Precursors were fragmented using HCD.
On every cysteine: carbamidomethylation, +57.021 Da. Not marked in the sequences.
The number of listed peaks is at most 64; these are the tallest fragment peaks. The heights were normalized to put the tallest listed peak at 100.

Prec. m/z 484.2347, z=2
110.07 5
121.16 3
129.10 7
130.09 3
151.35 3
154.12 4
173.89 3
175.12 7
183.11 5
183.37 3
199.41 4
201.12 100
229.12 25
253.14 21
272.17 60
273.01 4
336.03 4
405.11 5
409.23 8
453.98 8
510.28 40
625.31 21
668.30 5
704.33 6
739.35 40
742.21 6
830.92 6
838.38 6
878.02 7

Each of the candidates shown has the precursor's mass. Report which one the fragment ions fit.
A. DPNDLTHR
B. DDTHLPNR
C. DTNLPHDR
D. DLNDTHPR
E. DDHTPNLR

D
The matched b and y ions number 1 for A, 1 for B, 1 for C, 7 for D and 1 for E.

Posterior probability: 0.99
Fragment annotation: 175.12 y1, 272.17 y2, 409.23 y3, 510.28 y4, 625.31 y5, 739.35 y6, 229.12 b2, 201.12 a2, 110.07 imm(H)